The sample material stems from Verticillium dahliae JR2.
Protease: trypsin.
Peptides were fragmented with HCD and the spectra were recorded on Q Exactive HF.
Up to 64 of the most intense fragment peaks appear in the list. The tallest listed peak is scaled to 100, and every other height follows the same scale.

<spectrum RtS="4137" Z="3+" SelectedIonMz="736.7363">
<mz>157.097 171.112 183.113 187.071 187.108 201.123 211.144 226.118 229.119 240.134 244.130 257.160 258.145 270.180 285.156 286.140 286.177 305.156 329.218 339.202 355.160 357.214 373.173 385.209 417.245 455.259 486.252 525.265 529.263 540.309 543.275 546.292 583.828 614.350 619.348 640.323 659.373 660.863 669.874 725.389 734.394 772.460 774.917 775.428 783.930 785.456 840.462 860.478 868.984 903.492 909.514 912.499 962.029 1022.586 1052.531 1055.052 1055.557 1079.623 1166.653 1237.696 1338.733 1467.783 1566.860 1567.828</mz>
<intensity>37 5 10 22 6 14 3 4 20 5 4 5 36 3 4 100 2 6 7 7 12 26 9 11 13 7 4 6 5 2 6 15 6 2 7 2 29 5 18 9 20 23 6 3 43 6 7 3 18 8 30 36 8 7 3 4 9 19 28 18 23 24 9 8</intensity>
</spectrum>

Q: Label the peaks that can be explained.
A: {"y3": 417.245, "y4": 546.292, "y5": 659.373, "y6": 772.460, "y7": 909.514, "y7(2+)": 455.259, "y8": 1022.586, "y9": 1079.623, "y9(2+)": 540.309, "y10": 1166.653, "y10(2+)": 583.828, "y11": 1237.696, "y11(2+)": 619.348, "y12": 1338.733, "y12(2+)": 669.874, "y13": 1467.783, "y13(2+)": 734.394, "y14": 1566.860, "y14(2+)": 783.930, "y15(2+)": 840.462, "y16(2+)": 868.984, "y17(2+)": 912.499, "y18(2+)": 962.029, "y20(2+)": 1055.052, "b2": 157.097, "b3": 286.140, "b4": 385.209, "b6": 529.263, "y12-H2O(2+)": 660.863, "y13-H2O(2+)": 725.389, "y14-H2O(2+)": 774.917, "y16-NH3(2+)": 860.478, "y17-H2O(2+)": 903.492, "a3": 258.145, "a4": 357.214, "internal-GI": 171.112, "internal-GE": 187.071, "internal-VS": 187.108, "internal-EV-CO": 201.123, "internal-VSG-H2O": 226.118, "internal-EV": 229.119, "internal-VSG": 244.130, "internal-GIV": 270.180, "internal-GEVS": 373.173, "y20(2+) 13C": 1055.557}

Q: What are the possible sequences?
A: VGEVSGIVETASGLHIIERLE
ID confidence: 99%

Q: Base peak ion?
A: It is b3 at m/z 286.140: the first 3 residues (VGE), charge 1+.

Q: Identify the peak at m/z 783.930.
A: m/z 783.930, ion y14(2+), the last 14 residues (VETASGLHIIERLE), charge 2+.